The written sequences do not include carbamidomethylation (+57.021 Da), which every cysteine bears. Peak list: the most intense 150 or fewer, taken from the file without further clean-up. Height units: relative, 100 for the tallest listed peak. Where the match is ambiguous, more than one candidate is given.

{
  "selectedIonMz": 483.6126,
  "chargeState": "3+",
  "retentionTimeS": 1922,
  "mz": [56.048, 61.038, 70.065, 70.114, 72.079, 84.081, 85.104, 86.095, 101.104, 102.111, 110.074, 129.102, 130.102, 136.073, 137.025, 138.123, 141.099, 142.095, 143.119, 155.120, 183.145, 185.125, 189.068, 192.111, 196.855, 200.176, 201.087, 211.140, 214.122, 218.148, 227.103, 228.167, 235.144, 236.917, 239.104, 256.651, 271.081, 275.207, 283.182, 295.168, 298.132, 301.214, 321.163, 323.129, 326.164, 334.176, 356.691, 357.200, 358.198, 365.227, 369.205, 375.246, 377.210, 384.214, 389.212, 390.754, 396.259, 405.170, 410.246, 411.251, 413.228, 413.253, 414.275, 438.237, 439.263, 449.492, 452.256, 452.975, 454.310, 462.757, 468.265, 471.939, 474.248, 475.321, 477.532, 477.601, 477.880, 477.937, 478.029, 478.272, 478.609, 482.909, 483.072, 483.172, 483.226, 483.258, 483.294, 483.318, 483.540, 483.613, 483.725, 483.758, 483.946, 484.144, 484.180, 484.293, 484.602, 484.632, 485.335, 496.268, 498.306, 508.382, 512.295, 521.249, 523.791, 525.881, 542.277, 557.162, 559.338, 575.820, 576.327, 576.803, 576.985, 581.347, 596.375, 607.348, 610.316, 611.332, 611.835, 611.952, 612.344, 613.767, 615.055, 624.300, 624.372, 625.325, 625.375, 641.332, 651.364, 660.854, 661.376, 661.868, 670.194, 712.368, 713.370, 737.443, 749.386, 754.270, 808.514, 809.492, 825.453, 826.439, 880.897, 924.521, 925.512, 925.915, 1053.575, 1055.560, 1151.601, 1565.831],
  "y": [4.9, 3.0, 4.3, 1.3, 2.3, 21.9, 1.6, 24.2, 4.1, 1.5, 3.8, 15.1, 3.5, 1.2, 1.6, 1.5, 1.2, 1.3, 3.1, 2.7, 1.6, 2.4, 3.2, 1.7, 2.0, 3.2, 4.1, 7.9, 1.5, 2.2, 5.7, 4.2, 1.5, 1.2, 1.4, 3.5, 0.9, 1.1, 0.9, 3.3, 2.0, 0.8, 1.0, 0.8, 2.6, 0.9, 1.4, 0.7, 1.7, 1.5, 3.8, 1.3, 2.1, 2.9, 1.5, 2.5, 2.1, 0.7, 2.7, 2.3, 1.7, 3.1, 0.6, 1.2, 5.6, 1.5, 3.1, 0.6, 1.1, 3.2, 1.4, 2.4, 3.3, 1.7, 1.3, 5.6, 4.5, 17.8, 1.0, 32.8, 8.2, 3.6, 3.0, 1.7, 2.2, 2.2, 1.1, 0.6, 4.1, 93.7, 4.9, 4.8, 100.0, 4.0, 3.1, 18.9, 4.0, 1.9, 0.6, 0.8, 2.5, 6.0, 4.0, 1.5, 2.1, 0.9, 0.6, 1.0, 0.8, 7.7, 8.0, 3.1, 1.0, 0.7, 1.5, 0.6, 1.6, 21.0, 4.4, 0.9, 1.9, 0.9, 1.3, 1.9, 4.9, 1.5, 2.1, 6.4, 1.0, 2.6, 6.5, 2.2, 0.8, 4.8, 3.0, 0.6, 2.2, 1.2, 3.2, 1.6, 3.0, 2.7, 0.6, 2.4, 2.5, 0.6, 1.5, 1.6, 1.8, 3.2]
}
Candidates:
1) KVAPEVIAEHTVR [near certain]
Formula: C64H109N19O19
Error: +0.9 ppm
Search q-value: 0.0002
Protein: Fructose-bisphosphate aldolase (L484_013807, W9R450)
Location: 237-249
Annotated peaks: 512.295: y4, 256.651: y4^2+, 641.332: y5, 712.368: y6, 356.691: y6^2+, 825.453: y7, 413.228: y7^2+, 924.521: y8, 462.757: y8^2+, 1053.575: y9, 575.820: y10^2+, 384.214: y10^3+, 611.332: y11^2+, 660.854: y12^2+, 228.167: b2, 396.259: b4, 624.372: b6, 737.443: b7, 624.300: y5-NH3, 211.140: b2-NH3, 607.348: b6-NH3, 200.176: a2, 596.375: a6, 477.601: p-H2O^3+, 477.937: p-NH3^3+, 483.613: p^3+, 70.065: P immonium, 72.079: V immonium, 84.081: K-NH3 immonium, 86.095: L/I immonium, 110.074: H immonium, 483.946: p^3+ isotope, 576.327: y10^2+ isotope, 611.835: y11^2+ isotope, 625.375: b6 isotope, 713.370: y6 isotope

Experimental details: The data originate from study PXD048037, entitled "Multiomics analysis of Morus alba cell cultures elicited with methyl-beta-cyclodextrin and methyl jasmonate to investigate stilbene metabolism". The sample was taken from Morus alba. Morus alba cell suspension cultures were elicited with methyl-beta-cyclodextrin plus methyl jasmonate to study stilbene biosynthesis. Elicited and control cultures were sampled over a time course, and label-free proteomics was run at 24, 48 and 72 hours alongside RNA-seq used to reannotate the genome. Recorded for this sample: material: suspension culture cells; extract: total protein, phenol extraction, tryptic digest; time: 72 h. Protein digestion was performed with trypsin. Fragmentation: CID; instrument: 6550 iFunnel Q-TOF LC/MS.